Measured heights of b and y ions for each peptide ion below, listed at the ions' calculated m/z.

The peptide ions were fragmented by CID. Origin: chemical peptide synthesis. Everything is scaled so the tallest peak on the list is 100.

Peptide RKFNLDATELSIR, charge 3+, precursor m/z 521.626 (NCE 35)
175.119	6	y1
244.663	2	y4^2
273.661	3	b4^2
285.203	5	b2
288.203	9	y2
309.184	2	y5^2
330.203	6	b5^2
359.708	8	y6^2
375.235	59	y3
387.716	83	b6^2
395.227	2	y7^2
423.235	29	b7^2
432.272	5	b3
452.740	3	y8^2
473.759	20	b8^2
488.319	100	y4
538.280	37	b9^2
546.315	11	b4
566.304	1	y10^2
594.822	26	b10^2
617.362	86	y5
638.338	5	b11^2
639.838	1	y11^2
659.399	17	b5
694.880	4	b12^2
703.886	1	y12^2
718.409	72	y6
774.426	18	b6
789.446	61	y7
845.463	13	b7
904.473	26	y8
946.510	4	b8
1017.557	1	y9
1075.553	2	b9
1131.600	1	y10
1278.669	1	y11

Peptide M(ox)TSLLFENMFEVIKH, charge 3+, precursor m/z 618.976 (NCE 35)
199.132	1	y3^2
248.666	1	y4^2
249.090	10	b2
284.172	3	y2
313.187	1	y5^2
336.122	1	b3
386.721	4	y6^2
397.256	3	y3
449.206	6	b4
452.241	4	y7^2
496.324	4	y4
509.263	8	y8^2
562.291	6	b5
573.784	10	y9^2
625.367	4	y5
647.318	62	y10^2
703.860	61	y11^2
709.359	3	b6
760.403	45	y12^2
772.435	13	y6
803.919	100	y13^2
838.401	1	b7
850.425	6	b14^2
854.442	13	y14^2
903.476	1	y7
952.444	1	b8
1017.519	2	y8
1083.485	2	b9
1146.561	1	y9
1230.553	1	b10
1293.630	1	y10
1359.596	1	b11
1406.714	1	y11
1458.664	1	b12
1571.748	1	b13

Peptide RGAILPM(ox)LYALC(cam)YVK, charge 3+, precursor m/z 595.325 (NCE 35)
205.126	1	y3^2
214.130	1	b2
246.181	7	y2
256.171	2	b5^2
285.141	2	y4^2
285.167	2	b3
304.698	5	b6^2
341.683	4	y5^2
377.202	4	y6^2
378.215	27	b7^2
398.251	6	b4
409.245	14	y3
434.757	36	b8^2
458.733	22	y7^2
511.335	88	b5
515.276	18	y8^2
516.289	81	b9^2
551.807	68	b10^2
569.275	48	y4
608.350	23	b11^2
608.388	23	b6
637.320	100	y10^2
682.359	47	y5
688.365	20	b12^2
693.862	9	y11^2
753.396	70	y6
755.423	38	b7
769.897	23	b13^2
814.433	4	y14^2
819.431	77	b14^2
868.507	24	b8
916.460	39	y7
1029.544	14	y8
1031.571	4	b9
1102.608	3	b10
1176.579	1	y9
1215.692	1	b11
1273.632	1	y10
1538.786	1	b13

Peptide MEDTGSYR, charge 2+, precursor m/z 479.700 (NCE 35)
175.119	5	y1
261.090	36	b2
292.145	1	y5^2
338.182	4	y2
349.659	1	y6^2
376.117	17	b3
414.180	2	y7^2
425.214	6	y3
482.236	1	y4
534.186	2	b5
583.283	21	y5
621.218	1	b6
698.310	100	y6
784.282	2	b7
827.353	21	y7

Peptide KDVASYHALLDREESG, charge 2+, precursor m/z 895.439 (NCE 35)
292.114	1	y3
343.198	4	b3
414.235	6	b4
421.157	1	y4
493.259	1	b9^2
495.249	1	y9^2
501.267	5	b5
563.778	8	y10^2
577.258	66	y5
645.310	4	y11^2
664.330	16	b6
685.365	14	b12^2
688.826	5	y12^2
692.285	47	y6
724.344	10	y13^2
749.886	36	b13^2
773.878	69	y14^2
801.389	38	b7
805.369	65	y7
814.407	89	b14^2
831.392	52	y15^2
857.923	51	b15^2
872.426	32	b8
918.453	58	y8
985.510	31	b9
989.490	90	y9
1098.594	31	b10
1126.549	100	y10
1213.621	51	b11
1289.612	36	y11
1369.722	2	b12
1376.644	40	y12
1447.681	22	y13
1498.765	1	b13
1546.750	12	y14
1627.807	1	b14
1661.777	4	y15

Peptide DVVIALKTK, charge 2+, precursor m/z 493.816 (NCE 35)
147.113	1	y1
215.103	47	b2
248.160	13	y2
280.692	1	y5^2
314.171	48	b3
337.234	2	y6^2
370.239	1	b7^2
376.255	11	y3
386.768	47	y7^2
427.255	14	b4
436.302	12	y8^2
489.340	6	y4
498.292	4	b5
560.377	82	y5
611.376	11	b6
673.461	100	y6
739.471	2	b7
772.529	65	y7
840.519	5	b8

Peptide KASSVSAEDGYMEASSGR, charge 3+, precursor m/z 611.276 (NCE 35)
175.119	3	y1
200.139	2	b2
232.140	14	y2
237.140	2	b5^2
239.124	2	y5^2
287.171	3	b3
303.646	4	y6^2
316.174	3	b7^2
319.172	38	y3
369.166	32	y7^2
374.203	7	b4
380.695	5	b8^2
406.204	71	y4
438.209	7	b9^2
450.698	8	y8^2
466.720	9	b10^2
473.272	17	b5
477.242	83	y5
479.208	11	y9^2
536.722	20	y10^2
548.251	51	b11^2
560.304	24	b6
601.243	12	y11^2
606.284	44	y6
613.772	1	b12^2
631.341	13	b7
636.762	13	y12^2
678.293	77	b13^2
680.278	18	y13^2
713.811	100	b14^2
729.812	8	y14^2
737.325	90	y7
757.327	48	b15^2
760.384	22	b8
773.328	8	y15^2
800.843	20	b16^2
816.844	21	y16^2
829.354	20	b17^2
852.362	18	y17^2
875.411	10	b9
900.388	6	y8
932.432	12	b10
957.409	6	y9
1072.436	4	y10
1095.495	29	b11
1201.479	1	y11
1226.536	6	b12
1272.516	1	y12

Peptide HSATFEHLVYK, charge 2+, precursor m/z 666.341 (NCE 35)
225.098	28	b2
272.629	1	b5^2
296.135	14	b3
310.176	73	y2
330.197	1	y5^2
337.151	1	b6^2
397.183	19	b4
405.680	23	b7^2
409.245	31	y3
462.222	29	b8^2
468.253	2	y7^2
511.756	44	b9^2
518.777	11	y8^2
522.329	18	y4
544.251	14	b5
554.295	11	y9^2
593.288	58	b10^2
659.388	61	y5
673.294	15	b6
788.430	29	y6
810.353	19	b7
923.437	35	b8
935.499	42	y7
1022.505	100	b9
1036.546	79	y8
1107.583	85	y9
1185.569	26	b10
1194.615	54	y10